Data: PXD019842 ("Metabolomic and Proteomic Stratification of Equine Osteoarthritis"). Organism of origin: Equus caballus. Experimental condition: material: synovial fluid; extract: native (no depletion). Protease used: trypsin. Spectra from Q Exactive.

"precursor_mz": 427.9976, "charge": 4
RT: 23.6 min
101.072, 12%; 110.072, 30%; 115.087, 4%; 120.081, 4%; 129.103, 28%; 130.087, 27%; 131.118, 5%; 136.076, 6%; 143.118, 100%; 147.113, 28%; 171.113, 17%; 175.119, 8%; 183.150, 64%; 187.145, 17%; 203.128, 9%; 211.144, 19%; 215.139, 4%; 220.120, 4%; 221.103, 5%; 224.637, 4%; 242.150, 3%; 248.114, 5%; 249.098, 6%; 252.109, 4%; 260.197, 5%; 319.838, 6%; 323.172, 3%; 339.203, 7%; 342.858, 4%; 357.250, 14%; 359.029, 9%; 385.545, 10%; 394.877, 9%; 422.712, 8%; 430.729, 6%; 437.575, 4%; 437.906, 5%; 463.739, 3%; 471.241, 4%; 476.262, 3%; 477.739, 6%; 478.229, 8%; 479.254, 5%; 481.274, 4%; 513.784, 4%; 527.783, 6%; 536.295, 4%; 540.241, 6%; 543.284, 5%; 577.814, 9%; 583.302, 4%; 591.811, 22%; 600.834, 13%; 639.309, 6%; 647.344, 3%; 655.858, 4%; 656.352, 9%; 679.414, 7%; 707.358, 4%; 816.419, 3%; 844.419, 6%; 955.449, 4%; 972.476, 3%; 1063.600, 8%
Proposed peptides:
#1 AVPIQHNNRPPQPLK - very high
Formula: C76H125N25O20 | Monoisotopic mass: 1707.9533 Da | Precursor mass error: +4.7 ppm | Explained intensity: 47% | Backbone bonds with an ion: 8 of 14 | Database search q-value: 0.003 | Source protein: Carbonic anhydrase 1 (CA1, P00917) | Location: 239-253 | Neutral mass: 1707.961 Da
Peak assignments: 101.072 is immonium Q, 110.072 is immonium H, 129.103 is y(1)-H2O, 130.087 is y(1)-NH3, 143.118 is a(2), 147.113 is y(1), 171.113 is b(2), 260.197 is y(2), 323.172 is internal PPQ, 339.203 is internal PIQ, 357.250 is y(3), 476.262 is internal PIQH, 481.274 is y(12)+++, 600.834 is y(10)++, 656.352 is y(11)-NH3++, 679.414 is y(6), 1063.600 is y(9)